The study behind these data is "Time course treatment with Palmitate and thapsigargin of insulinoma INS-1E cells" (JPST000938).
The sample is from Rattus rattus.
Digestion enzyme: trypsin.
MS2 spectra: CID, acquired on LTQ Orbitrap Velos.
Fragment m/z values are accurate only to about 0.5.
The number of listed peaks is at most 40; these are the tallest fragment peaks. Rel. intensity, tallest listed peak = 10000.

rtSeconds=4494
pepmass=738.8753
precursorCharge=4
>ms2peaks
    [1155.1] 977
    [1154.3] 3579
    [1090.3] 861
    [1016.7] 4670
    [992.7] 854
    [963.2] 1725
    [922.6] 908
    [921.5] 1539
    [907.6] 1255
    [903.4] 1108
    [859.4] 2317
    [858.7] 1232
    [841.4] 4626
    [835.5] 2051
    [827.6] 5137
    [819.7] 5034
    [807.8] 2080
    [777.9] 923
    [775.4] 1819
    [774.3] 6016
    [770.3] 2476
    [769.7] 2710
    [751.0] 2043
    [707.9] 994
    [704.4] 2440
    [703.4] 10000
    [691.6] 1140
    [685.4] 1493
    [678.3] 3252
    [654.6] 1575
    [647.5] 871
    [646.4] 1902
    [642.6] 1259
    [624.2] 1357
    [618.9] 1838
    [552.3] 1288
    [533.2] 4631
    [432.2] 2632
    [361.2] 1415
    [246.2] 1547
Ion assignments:
246.2 y2
361.2 y3
432.2 y4
533.2 y5
646.4 y6
703.4 y7
774.3 y8
921.5 y9
707.9 y13(2+)
770.3 b8(2+)
819.7 b9(2+)
1016.7 b12(2+)
1090.3 b13(2+)
1154.3 b15(2+)
685.4 y7-18
992.7 b3-18 or y10
647.5 y6 M+1
704.4 y7 M+1
775.4 y8 M+1
922.6 y9 M+1
Potential peptides:
  [iTRAQ8plex]-K[iTRAQ8plex]IC[Carbamidomethyl]ALDDNVC[Carbamidomethyl]M[Dioxidation]AFAGLTADAR, 0.85
Chemical formula: C110[13C]14H206N34[15N]2O40S3; Calculated mass: 2951.4765 Da; Precursor mass error: -1.5 ppm; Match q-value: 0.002; Residues whose order the peaks leave open: K1-N8, C10-A12, A20-R21